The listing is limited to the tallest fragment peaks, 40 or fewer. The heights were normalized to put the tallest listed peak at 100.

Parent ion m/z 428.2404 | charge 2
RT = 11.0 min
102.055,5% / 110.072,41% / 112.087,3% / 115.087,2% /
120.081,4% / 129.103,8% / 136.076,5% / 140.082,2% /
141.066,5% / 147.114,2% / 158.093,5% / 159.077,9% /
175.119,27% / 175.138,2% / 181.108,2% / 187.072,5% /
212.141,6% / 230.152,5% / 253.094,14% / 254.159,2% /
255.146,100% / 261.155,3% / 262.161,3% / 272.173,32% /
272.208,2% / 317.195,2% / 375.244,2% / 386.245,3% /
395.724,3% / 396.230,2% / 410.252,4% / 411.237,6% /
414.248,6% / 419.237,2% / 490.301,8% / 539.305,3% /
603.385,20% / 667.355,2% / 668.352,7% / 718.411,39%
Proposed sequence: HDITTLR
Reliability: confident, 99%
Modifications: none
Precursor error: +6.1 ppm
Bonds covered: 4 of 6
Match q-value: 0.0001
Protein: Acetate--CoA ligase (acs, Q72E31)
Species: Nitratidesulfovibrio vulgaris
Neutral mass: 854.466 Da
Order not shown by the fragments: T4-L6
Fragment ions:
102.055,5% <?> / 110.072,41% <immonium H> / 112.087,3% <immonium R-NH3> / 115.087,2% <?> /
120.081,4% <?> / 129.103,8% <?> / 136.076,5% <?> / 140.082,2% <?> /
141.066,5% <?> / 147.114,2% <?> / 158.093,5% <y1-NH3> / 159.077,9% <?> /
175.119,27% <y1> / 175.138,2% <?> / 181.108,2% <?> / 187.072,5% <?> /
212.141,6% <?> / 230.152,5% <?> / 253.094,14% <b2> / 254.159,2% <?> /
255.146,100% <?> / 261.155,3% <?> / 262.161,3% <?> / 272.173,32% <?> /
272.208,2% <?> / 317.195,2% <?> / 375.244,2% <?> / 386.245,3% <?> /
395.724,3% <?> / 396.230,2% <?> / 410.252,4% <?> / 411.237,6% <?> /
414.248,6% <?> / 419.237,2% <precursor-H2O^2> / 490.301,8% <y4> / 539.305,3% <?> /
603.385,20% <y5> / 667.355,2% <?> / 668.352,7% <?> / 718.411,39% <y6>

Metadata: Species listed for the study: Nitratidesulfovibrio vulgaris str. Hildenborough and Methanococcus maripaludis S2. Recorded for this sample: material: whole cells; medium: CCMA medium, anaerobic, 37 °C; time: stationary phase. Cleaved with trypsin. The mass spectrometer used was Orbitrap Exploris 480, with HCD as the fragmentation method.